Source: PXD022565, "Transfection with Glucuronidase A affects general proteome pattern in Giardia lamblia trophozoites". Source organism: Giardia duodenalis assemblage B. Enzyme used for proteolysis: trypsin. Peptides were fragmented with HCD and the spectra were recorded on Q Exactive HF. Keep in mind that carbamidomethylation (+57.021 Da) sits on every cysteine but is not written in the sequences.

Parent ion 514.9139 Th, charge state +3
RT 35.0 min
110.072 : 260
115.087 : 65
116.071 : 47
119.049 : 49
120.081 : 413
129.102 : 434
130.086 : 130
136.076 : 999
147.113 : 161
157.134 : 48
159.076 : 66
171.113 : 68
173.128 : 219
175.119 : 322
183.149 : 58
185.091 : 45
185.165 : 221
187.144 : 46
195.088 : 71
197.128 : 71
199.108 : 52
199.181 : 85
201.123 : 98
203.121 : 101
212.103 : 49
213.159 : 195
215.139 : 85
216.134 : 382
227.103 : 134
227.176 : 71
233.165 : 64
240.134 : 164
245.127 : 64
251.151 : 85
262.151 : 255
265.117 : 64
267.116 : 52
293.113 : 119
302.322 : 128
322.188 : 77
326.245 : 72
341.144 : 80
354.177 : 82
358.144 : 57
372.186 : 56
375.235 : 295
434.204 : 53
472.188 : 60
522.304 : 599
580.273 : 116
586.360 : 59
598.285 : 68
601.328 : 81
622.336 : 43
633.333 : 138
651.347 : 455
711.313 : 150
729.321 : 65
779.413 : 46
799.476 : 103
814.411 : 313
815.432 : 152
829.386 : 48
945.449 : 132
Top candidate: EKNPEMYEFLSR
ID confidence: 0.99
Modifications: none | Chemical formula: C68H103N17O22S | Share of listed intensity explained: 60% | Neutral mass: 1541.720 Da
Peak annotations: imm. Y 136.076, y4+ 522.304, y5+ 651.347, imm. F 120.081, y1+ 175.119, y6+ 814.411, y3+ 375.235, y2+ 262.151, int(LS-CO) 173.128, b2-H2O+ 240.134, b6-H2O+ 711.313, y5-H2O+ 633.333, int(PE) 227.103, y7+ 945.449, int(YE) 293.113, b5-H2O+ 580.273, int(LS) 201.123, b3-H2O+ 354.177, int(NPE) 341.144, b5+ 598.285, b6+ 729.321, int(YE-CO) 265.117, y2-NH3+ 245.127, int(NPEM) 472.188, int(PEM) 358.144, b3+ 372.186, int(PE-CO) 199.108, int(NP) 212.103